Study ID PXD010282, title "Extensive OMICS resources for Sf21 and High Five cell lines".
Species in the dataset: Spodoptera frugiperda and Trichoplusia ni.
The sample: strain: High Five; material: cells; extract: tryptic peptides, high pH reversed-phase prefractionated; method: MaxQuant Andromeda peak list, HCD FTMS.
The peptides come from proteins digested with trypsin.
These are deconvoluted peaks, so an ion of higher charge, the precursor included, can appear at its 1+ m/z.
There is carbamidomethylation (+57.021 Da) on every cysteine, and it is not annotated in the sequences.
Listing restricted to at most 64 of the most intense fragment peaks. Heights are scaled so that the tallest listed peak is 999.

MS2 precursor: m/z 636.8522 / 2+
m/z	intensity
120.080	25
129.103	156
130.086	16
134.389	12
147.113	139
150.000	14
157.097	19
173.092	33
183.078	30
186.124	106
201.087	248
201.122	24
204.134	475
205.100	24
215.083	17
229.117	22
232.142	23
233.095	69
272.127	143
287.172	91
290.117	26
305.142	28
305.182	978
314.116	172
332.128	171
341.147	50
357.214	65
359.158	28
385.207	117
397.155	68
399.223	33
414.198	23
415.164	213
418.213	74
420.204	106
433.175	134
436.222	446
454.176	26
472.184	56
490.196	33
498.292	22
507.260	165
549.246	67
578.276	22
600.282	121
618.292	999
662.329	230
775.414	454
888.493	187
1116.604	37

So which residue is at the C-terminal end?
R = arginine.

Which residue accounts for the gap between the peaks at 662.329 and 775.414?
The match is leucine or isoleucine (L/I): gap 113.085, residue mass 113.084.

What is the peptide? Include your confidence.
GVDLIILEGMGR, 0.99

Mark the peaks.
mz,ion
129.10,a2
157.10,b2
232.14,y2
272.13,b3
357.21,a4
385.21,b4
420.20,y4
498.29,b5
549.25,y5
662.33,y6
775.41,y7
888.49,y8
1116.60,y10

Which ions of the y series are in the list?
y2, y4, y5, y6, y7, y8 and y10.